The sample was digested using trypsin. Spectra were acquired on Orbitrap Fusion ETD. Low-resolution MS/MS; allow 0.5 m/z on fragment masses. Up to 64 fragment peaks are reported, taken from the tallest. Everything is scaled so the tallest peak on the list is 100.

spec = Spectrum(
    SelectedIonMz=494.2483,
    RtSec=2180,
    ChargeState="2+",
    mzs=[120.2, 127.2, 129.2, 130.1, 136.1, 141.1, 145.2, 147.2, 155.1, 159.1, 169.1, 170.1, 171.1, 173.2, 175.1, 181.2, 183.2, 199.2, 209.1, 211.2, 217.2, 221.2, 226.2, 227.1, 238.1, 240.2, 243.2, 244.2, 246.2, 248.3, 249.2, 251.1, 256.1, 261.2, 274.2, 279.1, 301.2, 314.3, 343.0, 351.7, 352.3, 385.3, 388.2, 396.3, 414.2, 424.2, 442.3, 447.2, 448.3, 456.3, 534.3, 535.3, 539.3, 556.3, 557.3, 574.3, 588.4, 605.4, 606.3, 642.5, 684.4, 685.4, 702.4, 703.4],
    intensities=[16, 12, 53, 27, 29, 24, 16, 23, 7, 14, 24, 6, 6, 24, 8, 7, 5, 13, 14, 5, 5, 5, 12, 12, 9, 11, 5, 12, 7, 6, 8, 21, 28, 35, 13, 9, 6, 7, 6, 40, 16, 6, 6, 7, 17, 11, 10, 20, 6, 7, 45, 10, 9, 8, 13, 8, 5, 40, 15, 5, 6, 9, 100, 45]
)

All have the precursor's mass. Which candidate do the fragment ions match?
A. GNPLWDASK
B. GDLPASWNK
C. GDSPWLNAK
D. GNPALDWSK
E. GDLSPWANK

Choose B, GDLPASWNK.

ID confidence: 99%
Fragment matches:
147.2 → y1
261.2 → y2
447.2 → y3
534.3 → y4
605.4 → y5
702.4 → y6
351.7 → y6++
173.2 → b2
129.2 → y1-H2O
243.2 → y2-H2O
244.2 → y2-NH3
684.4 → y6-H2O
685.4 → y6-NH3
155.1 → b2-H2O
145.2 → a2
159.1 → imm. W
448.3 → y3 isotope
535.3 → y4 isotope
606.3 → y5 isotope
703.4 → y6 isotope